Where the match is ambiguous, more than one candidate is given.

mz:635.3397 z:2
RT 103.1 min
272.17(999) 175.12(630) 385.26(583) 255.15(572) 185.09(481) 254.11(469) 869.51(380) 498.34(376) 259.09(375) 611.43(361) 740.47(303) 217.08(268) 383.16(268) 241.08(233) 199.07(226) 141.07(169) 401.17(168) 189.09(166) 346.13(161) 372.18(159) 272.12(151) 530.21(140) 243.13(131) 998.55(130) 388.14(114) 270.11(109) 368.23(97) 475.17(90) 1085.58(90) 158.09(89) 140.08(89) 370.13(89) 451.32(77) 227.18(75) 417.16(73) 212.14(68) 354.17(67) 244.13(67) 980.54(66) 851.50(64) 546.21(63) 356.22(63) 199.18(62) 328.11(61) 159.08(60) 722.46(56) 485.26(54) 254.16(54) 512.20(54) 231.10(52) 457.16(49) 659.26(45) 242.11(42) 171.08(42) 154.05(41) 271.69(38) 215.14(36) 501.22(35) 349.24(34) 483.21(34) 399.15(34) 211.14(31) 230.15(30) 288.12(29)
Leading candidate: [+42.0106]-AASEEELLLPR, 99%
Modified residues: acetylation on the N-terminus
Chemical formula: C55H92N14O20
Monoisotopic mass: 1268.6612 Da
Explained intensity: 94%
Bond coverage: 9 of 10
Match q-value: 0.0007
Protein match: Immunoglobulin-binding protein 1 (Igbp1, O08836)
Taxon: Rattus norvegicus
Marked peaks:
175.12 → y1
272.17 → y2
385.26 → y3
498.34 → y4
611.43 → y5
740.47 → y6
869.51 → y7
998.55 → y8
1085.58 → y9
185.09 → b2
272.12 → b3
401.17 → b4
530.21 → b5
659.26 → b6
158.09 → y1-NH3
254.16 → y2-H2O
255.15 → y2-NH3
368.23 → y3-NH3
722.46 → y6-H2O
851.50 → y7-H2O
980.54 → y8-H2O
254.11 → b3-H2O
383.16 → b4-H2O
512.20 → b5-H2O
244.13 → a3
141.07 → internal AS-H2O
159.08 → internal AS
189.09 → internal SE-CO
199.07 → internal SE-H2O
199.18 → internal LL-CO
211.14 → internal LP
215.14 → internal EL-CO
217.08 → internal SE
227.18 → internal LL
231.10 → internal EE-CO
241.08 → internal EE-H2O
243.13 → internal EL
259.09 → internal EE
270.11 → internal ASE-H2O
288.12 → internal ASE
328.11 → internal SEE-H2O
346.13 → internal SEE
354.17 → internal EEL-H2O
356.22 → internal ELL
370.13 → internal EEE-H2O
372.18 → internal EEL
388.14 → internal EEE
417.16 → internal ASEE
475.17 → internal SEEE
485.26 → internal EELL
501.22 → internal EEEL

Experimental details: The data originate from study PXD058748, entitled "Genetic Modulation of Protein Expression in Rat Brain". Species sampled: Rattus norvegicus. Sample details: material: whole brain. Proteolysis: trypsin. MS instrument: Orbitrap Fusion | fragmentation: HCD.